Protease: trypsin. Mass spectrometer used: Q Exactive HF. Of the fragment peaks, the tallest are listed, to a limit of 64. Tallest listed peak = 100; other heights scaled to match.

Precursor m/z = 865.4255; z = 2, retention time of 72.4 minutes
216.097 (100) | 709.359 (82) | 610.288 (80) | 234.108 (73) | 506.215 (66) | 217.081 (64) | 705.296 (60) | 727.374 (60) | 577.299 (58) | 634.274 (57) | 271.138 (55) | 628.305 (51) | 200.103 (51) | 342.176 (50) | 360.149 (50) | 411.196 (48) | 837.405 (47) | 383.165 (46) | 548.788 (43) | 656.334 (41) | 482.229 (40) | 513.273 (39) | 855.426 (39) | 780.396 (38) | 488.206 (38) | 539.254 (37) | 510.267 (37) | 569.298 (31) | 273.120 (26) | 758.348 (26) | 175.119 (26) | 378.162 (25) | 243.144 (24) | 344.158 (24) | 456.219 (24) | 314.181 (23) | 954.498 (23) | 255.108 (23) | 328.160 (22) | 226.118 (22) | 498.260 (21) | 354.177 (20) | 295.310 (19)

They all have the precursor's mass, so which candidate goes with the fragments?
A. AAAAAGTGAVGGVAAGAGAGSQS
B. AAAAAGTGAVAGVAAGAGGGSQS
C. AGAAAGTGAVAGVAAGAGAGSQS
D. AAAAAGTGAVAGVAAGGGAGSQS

Result: C, AGAAAGTGAVAGVAAGAGAGSQS. The matched b and y ions number 6 for A, 2 for B, 11 for C and 3 for D.

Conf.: 99%
Interpreted peaks: [(200.103, "b_3"), (216.097, "y_2-H2O"), (217.081, "y_2-NH3"), (234.108, "y_2"), (243.144, "a_4"), (255.108, "int(GSQ-H2O)"), (271.138, "b_4"), (273.120, "int(GSQ)"), (314.181, "a_5"), (342.176, "b_5"), (344.158, "int(AGSQ)"), (360.149, "y_4-H2O"), (378.162, "y_4"), (482.229, "b_7-H2O"), (488.206, "y_6-H2O"), (506.215, "y_6"), (539.254, "b_8-H2O"), (610.288, "b_9-H2O"), (628.305, "b_9"), (634.274, "y_8"), (709.359, "b_10-H2O"), (727.374, "b_10"), (758.348, "y_10-H2O"), (780.396, "b_11-H2O"), (855.426, "b_12"), (954.498, "b_13")]